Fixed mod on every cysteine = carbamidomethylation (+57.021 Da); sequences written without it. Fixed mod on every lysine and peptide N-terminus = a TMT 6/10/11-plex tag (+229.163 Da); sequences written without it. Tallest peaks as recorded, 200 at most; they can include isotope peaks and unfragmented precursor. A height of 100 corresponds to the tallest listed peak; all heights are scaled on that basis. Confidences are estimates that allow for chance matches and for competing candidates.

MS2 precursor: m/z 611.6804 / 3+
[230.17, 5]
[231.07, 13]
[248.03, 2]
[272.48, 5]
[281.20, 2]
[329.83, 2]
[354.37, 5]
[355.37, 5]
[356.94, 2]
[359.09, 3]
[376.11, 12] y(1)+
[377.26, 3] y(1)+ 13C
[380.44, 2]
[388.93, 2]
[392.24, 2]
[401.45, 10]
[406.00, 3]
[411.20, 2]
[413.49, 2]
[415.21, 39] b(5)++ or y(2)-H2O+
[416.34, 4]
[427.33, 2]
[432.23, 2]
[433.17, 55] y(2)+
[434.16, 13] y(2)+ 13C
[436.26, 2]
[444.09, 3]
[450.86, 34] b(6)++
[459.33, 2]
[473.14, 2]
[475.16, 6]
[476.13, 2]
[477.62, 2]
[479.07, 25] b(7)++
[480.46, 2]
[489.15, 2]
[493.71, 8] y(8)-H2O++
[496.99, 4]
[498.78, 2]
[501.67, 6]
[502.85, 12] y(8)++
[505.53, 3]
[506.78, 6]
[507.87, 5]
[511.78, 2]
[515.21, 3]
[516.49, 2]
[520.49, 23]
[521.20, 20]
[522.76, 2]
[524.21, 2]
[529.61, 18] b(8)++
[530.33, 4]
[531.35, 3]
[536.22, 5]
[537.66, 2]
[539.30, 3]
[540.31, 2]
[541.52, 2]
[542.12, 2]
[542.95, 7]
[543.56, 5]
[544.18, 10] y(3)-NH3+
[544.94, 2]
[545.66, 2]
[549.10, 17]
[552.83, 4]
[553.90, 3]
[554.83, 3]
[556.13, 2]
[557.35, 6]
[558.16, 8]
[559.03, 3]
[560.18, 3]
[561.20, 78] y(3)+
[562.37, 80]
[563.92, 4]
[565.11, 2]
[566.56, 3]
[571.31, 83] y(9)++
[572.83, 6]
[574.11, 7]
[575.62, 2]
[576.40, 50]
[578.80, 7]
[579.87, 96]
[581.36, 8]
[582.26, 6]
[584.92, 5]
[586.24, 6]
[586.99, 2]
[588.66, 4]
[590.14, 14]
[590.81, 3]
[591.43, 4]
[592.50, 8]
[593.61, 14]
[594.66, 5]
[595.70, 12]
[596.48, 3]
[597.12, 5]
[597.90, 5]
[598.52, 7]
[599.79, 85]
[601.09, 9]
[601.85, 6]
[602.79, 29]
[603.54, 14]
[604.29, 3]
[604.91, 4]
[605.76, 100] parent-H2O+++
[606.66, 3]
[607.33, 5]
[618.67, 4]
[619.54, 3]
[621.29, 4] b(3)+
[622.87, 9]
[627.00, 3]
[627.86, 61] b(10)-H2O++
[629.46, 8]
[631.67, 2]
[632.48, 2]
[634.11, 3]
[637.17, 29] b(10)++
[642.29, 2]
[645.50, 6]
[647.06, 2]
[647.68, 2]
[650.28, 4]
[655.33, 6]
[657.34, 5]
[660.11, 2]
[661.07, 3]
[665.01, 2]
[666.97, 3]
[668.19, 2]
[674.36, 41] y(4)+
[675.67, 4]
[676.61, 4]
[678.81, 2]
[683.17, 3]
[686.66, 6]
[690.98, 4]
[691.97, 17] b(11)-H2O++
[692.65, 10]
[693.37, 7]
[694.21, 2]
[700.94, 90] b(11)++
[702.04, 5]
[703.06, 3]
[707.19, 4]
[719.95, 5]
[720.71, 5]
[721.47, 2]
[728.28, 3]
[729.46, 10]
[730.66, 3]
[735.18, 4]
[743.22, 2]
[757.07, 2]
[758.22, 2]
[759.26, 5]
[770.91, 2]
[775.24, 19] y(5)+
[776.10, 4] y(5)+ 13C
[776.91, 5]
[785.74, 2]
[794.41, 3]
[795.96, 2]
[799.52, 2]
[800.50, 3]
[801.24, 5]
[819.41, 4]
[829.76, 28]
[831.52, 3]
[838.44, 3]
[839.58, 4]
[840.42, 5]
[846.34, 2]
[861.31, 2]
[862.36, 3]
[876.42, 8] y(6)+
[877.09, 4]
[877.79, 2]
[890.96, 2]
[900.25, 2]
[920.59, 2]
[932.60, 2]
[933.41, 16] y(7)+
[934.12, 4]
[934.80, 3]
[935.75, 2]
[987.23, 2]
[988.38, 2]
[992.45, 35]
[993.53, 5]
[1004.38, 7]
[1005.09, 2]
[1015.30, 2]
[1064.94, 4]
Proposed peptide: EVYAHAGTTLQGK
Reliability: very strong
Competing matches: none found
Modified residues: only the fixed ones
Molecular formula: C76[13C]8H135N19[15N]2O24
Monoisotopic mass: 1832.0198 Da
Bonds covered: 10 of 12
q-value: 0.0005
Organism: Mus musculus
Measured neutral mass: 1832.019 Da
Order not fixed by the main ion series: E1-Y3

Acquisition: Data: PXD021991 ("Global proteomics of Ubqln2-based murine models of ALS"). The study covers Homo sapiens and Mus musculus. Sample details: material: hippocampus; tmt channels: Ubqln2 knockout and wild type littermates mixed; method: TMT10-plex SPS-MS3, Orbitrap Fusion; fraction: 7. Protease for the digest: trypsin. Ion dissociation was performed by CID. Fragments were measured at unit resolution, so match them within 0.5 m/z.